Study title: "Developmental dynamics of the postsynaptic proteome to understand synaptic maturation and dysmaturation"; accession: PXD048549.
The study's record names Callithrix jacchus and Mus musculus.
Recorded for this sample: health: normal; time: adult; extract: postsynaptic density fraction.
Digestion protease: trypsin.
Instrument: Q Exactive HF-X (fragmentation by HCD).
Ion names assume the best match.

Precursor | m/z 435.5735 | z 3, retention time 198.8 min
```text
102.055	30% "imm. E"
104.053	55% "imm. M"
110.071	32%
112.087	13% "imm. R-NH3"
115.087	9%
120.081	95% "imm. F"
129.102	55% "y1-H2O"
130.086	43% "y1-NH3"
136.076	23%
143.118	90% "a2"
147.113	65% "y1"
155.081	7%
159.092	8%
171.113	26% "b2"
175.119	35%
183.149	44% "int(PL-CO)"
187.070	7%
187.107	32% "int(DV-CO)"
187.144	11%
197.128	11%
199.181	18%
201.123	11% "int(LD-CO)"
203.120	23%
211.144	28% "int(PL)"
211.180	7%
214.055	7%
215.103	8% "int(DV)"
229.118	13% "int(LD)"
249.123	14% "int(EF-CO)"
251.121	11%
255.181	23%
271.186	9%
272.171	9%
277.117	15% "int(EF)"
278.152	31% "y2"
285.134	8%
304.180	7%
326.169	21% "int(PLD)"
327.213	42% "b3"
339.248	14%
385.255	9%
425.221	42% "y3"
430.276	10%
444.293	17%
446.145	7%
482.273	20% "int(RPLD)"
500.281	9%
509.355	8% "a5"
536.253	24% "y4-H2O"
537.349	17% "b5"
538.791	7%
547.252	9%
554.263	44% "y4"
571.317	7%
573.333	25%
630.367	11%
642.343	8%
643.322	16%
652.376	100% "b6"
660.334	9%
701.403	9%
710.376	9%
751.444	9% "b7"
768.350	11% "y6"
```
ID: GLRPLDVEFMK
Match probability: 99%
PTMs: none; Theoretical neutral mass: 1303.6958 Da; Mass error: +2.2 ppm; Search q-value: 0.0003; Specificity: one end was not made by the enzyme; Order not shown by the fragments: G1-L2, P4-L5